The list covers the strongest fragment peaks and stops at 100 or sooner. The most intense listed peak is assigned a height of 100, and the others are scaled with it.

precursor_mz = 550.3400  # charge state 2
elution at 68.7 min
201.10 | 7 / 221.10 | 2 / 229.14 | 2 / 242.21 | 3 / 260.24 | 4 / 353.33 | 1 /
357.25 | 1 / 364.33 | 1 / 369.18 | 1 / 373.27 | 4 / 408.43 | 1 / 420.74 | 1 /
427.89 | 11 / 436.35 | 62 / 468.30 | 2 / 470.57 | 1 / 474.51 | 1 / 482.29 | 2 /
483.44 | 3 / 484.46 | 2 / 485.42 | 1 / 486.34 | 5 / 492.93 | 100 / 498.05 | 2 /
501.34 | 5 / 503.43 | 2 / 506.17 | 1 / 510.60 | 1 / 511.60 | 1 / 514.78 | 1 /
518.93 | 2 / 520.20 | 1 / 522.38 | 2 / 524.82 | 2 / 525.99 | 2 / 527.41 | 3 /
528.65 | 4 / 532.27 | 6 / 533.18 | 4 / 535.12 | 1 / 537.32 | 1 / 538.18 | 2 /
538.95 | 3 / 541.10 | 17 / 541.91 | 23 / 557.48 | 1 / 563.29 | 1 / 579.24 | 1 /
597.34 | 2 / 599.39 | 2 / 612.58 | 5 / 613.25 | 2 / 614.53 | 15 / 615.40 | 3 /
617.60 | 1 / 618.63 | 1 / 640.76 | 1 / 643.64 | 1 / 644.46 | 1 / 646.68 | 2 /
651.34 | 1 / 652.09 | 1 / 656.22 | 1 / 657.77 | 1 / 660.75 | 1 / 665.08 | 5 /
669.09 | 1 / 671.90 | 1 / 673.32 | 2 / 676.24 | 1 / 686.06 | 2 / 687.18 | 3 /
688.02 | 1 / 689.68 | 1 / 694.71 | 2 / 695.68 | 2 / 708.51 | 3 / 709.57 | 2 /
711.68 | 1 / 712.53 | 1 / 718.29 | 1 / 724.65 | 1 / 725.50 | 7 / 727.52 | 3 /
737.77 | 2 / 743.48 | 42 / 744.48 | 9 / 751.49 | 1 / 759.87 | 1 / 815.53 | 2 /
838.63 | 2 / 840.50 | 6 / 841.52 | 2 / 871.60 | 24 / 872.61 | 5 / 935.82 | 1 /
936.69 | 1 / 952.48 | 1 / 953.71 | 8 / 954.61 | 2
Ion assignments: 492.93 y_8++; 436.35 y_7++; 743.48 y_6; 871.60 y_7; 541.10 precursor-H2O++; 614.53 y_5; 744.48 y_6 iso1; 953.71 b_8; 201.10 a_2; 725.50 y_6-H2O; 840.50 b_7; 486.34 b_4; 872.61 y_7 iso1; 501.34 y_4; 373.27 y_3; 260.24 y_2; 727.52 b_6; 615.40 y_5 iso1; 242.21 y_2-H2O; 599.39 b_5; 841.52 b_7 iso1; 954.61 b_8 iso1
Suggested sequence: DIKELQLIK (99%)
Calculated mass: 1098.6649 Da
Bond coverage: 8 of 8
Neutral mass: 1098.665 Da
Order taken from the database: none

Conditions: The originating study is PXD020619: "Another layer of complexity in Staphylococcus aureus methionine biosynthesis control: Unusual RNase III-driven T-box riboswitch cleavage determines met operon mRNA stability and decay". The origin of the sample is Staphylococcus aureus subsp. aureus str. Newman. Sample details: strain: Newman; material: cells; medium: chemically defined medium without methionine; treatment: methionine addition after methionine deprivation; dose: 10 mM methionine; time: 240 min after methionine addition; method: Orbitrap Elite, label-free. The sample was digested using trypsin. The peptide ions were fragmented by CID. Fragment masses are of low resolution, good to about 0.5 m/z.